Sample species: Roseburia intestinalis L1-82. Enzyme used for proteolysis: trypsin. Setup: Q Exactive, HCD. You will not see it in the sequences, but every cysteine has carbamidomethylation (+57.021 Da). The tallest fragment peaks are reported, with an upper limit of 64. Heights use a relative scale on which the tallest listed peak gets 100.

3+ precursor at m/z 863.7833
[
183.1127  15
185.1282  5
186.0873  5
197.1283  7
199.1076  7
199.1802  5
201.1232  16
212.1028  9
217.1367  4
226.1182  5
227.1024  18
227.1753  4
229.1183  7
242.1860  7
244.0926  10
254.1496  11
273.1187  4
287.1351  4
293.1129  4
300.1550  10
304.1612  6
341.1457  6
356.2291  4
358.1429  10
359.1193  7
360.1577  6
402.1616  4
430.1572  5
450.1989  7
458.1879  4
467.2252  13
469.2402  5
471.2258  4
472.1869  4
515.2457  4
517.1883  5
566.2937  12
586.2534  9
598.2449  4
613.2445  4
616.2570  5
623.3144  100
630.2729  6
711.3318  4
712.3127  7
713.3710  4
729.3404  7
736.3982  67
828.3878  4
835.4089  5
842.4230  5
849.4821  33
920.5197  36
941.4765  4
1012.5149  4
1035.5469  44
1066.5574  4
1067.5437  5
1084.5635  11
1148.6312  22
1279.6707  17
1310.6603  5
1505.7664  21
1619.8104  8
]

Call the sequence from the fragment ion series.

A precursor at m/z 863.7833 with charge 3+ means a neutral mass of 2588.328 Da.

Stepping through the y ions from the C-terminus, beginning from water plus a proton (19.018):
y2 304.1612: +285.1434 = a mass that would fit E + R, or V + W
y3 467.2252: +163.0640 = Y
y4 566.2937: +99.0685 = V
y5 623.3144: +57.0207 = G
y6 736.3982: +113.0838 = L/I
y7 849.4821: +113.0839 = L/I
y8 920.5197: +71.0376 = A
y9 1035.5469: +115.0272 = D
y10 1148.6312: +113.0843 = L/I
y11 1279.6707: +131.0395 = M
y13 1505.7664: +226.0957 = a mass that would fit E + P
y14 1619.8104: +114.0440 = N
From the final y ion to the whole peptide (MH+): 969.52 = a gap, left open

In the b series, reading runs from the N-terminus and begins at a proton (1.007):
b2 201.1232: +200.1159 = a mass that would fit L/I + S, or T + V
b 515.2457: +314.1225 = a mass that would fit Q + W
b 630.2729: +115.0272 = D
b 729.3404: +99.0675 = V
b 842.4230: +113.0826 = L/I
b 1084.5635: +242.1405 = a mass that would fit E + L/I, or K + N
b 1310.6603: +226.0968 = a mass that would fit E + P

b 842.4230 plus y 1619.8104 differs from the neutral mass plus two protons by 128.11 = K

Reading, N- to C-terminus: [gap 200.1159][gap 314.1225]DVLKN[gap 226.0968]MLDALLGVY[gap 285.1434] (unresolved stretches are given as masses). L stands for leucine or isoleucine, which have the same mass.

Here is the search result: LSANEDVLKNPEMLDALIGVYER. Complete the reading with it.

LS weighs 200.116, for the gap of 200.1159.
ANE weighs 314.123, for the gap of 314.1225.
PE weighs 226.095, for the gap of 226.0968.
ER weighs 285.144, for the gap of 285.1434.
Its calculated mass is 2588.316 Da, and the precursor gives 2588.328.

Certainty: 0.99
Fragment assignments: 183.1127 -> b2-H2O; 185.1282 -> int(AL); 186.0873 -> int(AN); 199.1076 -> int(PE-CO); 199.1802 -> int(LI-CO); 201.1232 -> b2; 212.1028 -> int(NP); 227.1024 -> int(PE); 227.1753 -> int(LI); 229.1183 -> int(LD); 242.1860 -> int(LK); 244.0926 -> int(NE); 254.1496 -> b3-H2O; 273.1187 -> int(SAN); 287.1351 -> y2-NH3; 293.1129 -> int(YE); 300.1550 -> int(LDA); 304.1612 -> y2; 341.1457 -> int(NPE); 356.2291 -> int(LKN); 358.1429 -> int(PEM); 359.1193 -> int(NED); 360.1577 -> int(MLD); 402.1616 -> int(SANE); 430.1572 -> int(ANED); 450.1989 -> y3-NH3; 458.1879 -> int(NEDV); 467.2252 -> y3; 469.2402 -> int(KNPE); 471.2258 -> int(PEML); 472.1869 -> int(NPEM); 515.2457 -> b5; 566.2937 -> y4; 586.2534 -> int(PEMLD); 613.2445 -> b6-NH3; 623.3144 -> y5; 630.2729 -> b6; 711.3318 -> b7-H2O; 712.3127 -> b7-NH3; 729.3404 -> b7; 736.3982 -> y6; 835.4089 -> b15^2; 842.4230 -> b8; 849.4821 -> y7; 920.5197 -> y8; 1012.5149 -> b19^2; 1035.5469 -> y9; 1066.5574 -> b10-H2O; 1067.5437 -> b10-NH3; 1084.5635 -> b10; 1148.6312 -> y10; 1279.6707 -> y11; 1310.6603 -> b12; 1505.7664 -> y13; 1619.8104 -> y14